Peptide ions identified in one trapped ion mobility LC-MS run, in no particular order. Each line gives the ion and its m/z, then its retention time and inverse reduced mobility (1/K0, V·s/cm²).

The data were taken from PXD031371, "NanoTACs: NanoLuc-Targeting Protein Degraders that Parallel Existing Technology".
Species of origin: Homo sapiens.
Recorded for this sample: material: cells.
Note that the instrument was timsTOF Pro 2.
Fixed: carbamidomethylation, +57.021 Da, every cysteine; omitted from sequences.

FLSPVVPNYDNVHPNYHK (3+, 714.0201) RT 69.7 min; 1/K0 = 0.877
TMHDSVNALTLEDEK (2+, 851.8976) RT 57.9 min; 1/K0 = 1.059
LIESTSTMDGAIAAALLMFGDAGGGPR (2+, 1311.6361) RT 118.0 min; 1/K0 = 1.310
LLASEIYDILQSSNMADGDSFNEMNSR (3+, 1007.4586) RT 111.6 min; 1/K0 = 1.019
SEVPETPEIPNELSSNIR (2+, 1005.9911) RT 86.0 min; 1/K0 = 1.174
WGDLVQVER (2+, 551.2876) RT 67.4 min; 1/K0 = 0.851
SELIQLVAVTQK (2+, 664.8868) RT 84.4 min; 1/K0 = 0.979
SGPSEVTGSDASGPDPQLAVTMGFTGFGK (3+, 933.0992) RT 100.1 min; 1/K0 = 1.076
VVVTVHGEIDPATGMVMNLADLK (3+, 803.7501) RT 99.4 min; 1/K0 = 1.051
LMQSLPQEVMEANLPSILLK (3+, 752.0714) RT 111.3 min; 1/K0 = 0.993
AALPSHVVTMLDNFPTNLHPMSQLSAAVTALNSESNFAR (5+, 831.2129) RT 111.2 min; 1/K0 = 1.033
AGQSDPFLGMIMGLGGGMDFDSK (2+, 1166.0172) RT 114.7 min; 1/K0 = 1.229
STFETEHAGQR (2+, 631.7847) RT 12.8 min; 1/K0 = 0.906
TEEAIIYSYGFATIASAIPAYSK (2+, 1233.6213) RT 111.0 min; 1/K0 = 1.301
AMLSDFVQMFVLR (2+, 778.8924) RT 115.6 min; 1/K0 = 1.020
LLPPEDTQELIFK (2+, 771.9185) RT 90.9 min; 1/K0 = 1.042
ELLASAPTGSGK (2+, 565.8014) RT 44.7 min; 1/K0 = 0.871
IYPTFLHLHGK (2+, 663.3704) RT 60.6 min; 1/K0 = 0.964
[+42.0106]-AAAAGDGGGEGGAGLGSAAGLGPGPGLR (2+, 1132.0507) RT 87.1 min; 1/K0 = 1.446
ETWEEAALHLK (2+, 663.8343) RT 76.4 min; 1/K0 = 0.954
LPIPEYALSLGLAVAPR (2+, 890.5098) RT 109.5 min; 1/K0 = 1.244
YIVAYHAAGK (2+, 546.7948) RT 38.5 min; 1/K0 = 0.859
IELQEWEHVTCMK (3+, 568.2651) RT 80.0 min; 1/K0 = 0.833
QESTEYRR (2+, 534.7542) RT 11.2 min; 1/K0 = 0.832
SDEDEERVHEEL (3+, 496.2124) RT 43.9 min; 1/K0 = 0.748
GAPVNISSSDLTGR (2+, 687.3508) RT 61.6 min; 1/K0 = 0.952
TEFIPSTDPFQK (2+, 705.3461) RT 82.2 min; 1/K0 = 0.957
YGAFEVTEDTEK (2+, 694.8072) RT 58.2 min; 1/K0 = 0.945
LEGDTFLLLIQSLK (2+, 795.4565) RT 113.7 min; 1/K0 = 1.049
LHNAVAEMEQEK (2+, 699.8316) RT 41.0 min; 1/K0 = 0.962
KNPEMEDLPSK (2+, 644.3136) RT 39.3 min; 1/K0 = 0.901
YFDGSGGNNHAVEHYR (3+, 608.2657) RT 38.4 min; 1/K0 = 0.842
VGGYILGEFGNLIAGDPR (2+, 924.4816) RT 107.2 min; 1/K0 = 1.112
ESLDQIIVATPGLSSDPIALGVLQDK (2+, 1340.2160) RT 111.1 min; 1/K0 = 1.354
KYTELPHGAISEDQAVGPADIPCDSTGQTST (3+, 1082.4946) RT 76.6 min; 1/K0 = 1.042
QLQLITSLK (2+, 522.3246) RT 74.2 min; 1/K0 = 0.860
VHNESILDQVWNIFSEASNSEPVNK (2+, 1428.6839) RT 113.3 min; 1/K0 = 1.377